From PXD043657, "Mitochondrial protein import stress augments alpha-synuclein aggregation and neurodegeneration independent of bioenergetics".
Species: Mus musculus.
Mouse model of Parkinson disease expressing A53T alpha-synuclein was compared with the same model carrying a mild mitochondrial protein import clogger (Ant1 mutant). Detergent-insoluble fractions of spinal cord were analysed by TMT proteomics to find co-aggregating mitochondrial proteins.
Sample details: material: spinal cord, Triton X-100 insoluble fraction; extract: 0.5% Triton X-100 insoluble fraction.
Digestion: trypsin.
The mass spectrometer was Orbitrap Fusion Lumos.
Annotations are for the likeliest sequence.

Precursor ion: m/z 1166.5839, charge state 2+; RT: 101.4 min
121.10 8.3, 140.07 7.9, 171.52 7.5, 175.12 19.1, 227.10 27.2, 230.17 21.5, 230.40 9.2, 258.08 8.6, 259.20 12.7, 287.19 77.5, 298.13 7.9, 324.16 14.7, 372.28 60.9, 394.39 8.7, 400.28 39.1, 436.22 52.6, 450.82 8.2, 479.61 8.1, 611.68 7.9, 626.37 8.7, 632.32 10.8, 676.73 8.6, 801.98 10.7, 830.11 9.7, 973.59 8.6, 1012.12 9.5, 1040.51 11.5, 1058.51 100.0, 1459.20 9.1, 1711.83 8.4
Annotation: y1 = 175.12; int(PE) = 227.10; whole tag = 230.17; a1 = 259.20; b1 = 287.19; int(PPE) = 324.16; a2 = 372.28; b2 = 400.28; y4 = 436.22; b4 = 626.37; y10-H2O = 1040.51; y10 = 1058.51
Candidate sequences:
#1 [TMT6plex]-GIPELEQYDPPELADSSSR, high
Elemental formula: C98[13C]4H159N24[15N]O37
Share of listed intensity explained: 74%
Cleavages seen: 6 of 18
Protein: N-terminal kinase-like protein (Scyl1, Q9EQC5)
Organism: Mus musculus
Residues whose order the peaks leave open: P3-E4, L5-D9, P10-D15